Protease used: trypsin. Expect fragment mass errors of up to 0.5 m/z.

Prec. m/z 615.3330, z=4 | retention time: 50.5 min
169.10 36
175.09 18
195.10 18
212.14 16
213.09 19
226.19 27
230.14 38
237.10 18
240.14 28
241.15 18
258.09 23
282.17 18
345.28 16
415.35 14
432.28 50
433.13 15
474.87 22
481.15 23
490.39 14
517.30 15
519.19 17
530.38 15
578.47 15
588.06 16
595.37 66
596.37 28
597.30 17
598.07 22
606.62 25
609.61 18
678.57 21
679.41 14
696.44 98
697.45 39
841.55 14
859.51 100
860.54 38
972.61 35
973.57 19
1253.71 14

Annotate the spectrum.
175.09 (y1 +R), 345.28 (y3 +GL), 432.28 (y4 +S), 595.37 (y5 +Y), 696.44 (y6 +T), 859.51 (y7 +Y), 972.61 (y8 +L), 1253.71 (y11 +PAI), 258.09 (b2 +QE), 415.35 (y4-NH3), 841.55 (y7-H2O), 240.14 (b2-H2O), 230.14 (a2), 433.13 (y4 isotope), 596.37 (y5 isotope), 697.45 (y6 isotope), 860.54 (y7 isotope), 973.57 (y8 isotope)

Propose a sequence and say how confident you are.
QEPAPKPNNKTPAILYTYSGLR (99%)

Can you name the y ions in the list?
y1, y3, y4, y5, y6, y7, y8 and y11.

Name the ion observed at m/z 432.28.
m/z 432.28, ion y4, the last 4 residues (SGLR), charge 1+.

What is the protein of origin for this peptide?
Cleavage and polyadenylation specificity factor subunit 7 (Cpsf7, Q8BTV2), residues 57 to 78.

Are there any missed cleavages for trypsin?
1 in total, after K10.